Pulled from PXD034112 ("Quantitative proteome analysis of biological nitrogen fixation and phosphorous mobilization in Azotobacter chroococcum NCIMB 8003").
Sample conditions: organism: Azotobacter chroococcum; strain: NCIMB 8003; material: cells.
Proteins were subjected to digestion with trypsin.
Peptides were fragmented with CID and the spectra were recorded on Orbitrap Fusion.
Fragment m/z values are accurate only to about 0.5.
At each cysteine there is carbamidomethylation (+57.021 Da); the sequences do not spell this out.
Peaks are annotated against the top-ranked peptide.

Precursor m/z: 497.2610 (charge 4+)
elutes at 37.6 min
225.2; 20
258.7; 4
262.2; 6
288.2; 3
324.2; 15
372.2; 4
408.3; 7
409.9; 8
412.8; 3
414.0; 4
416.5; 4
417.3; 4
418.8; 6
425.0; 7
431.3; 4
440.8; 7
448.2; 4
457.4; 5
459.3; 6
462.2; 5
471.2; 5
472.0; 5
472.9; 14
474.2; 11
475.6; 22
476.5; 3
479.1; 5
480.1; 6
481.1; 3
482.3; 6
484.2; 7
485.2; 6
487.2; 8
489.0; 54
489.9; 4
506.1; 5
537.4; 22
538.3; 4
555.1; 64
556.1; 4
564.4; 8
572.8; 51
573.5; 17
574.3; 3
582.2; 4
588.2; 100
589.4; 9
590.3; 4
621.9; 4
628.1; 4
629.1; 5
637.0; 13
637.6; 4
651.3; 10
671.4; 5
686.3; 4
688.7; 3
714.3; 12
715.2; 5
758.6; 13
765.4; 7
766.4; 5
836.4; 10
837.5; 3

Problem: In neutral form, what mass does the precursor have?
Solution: 1985.015 Da, i.e. (m/z − 1.00728) × 4.

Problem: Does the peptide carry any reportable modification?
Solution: No modification to report.

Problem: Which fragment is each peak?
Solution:
225.2  b2
324.2  b3
471.2  b4
472.9  y8^2+
487.2  y12^3+
537.4  y9^2+
555.1  y14^3+
572.8  y10^2+
588.2  y15^3+
637.0  y11^2+
714.3  b6
715.2  b6 isotope
758.6  y13^2+

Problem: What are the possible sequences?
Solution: SHVFGWKAEEAVENARR
Conf.: confident
Runners-up: none

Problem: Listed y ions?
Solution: y8, y9, y10, y11, y12, y13, y14 and y15.

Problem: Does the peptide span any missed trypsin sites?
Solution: Cleavage did not occur after K7 and R16; the total is 2.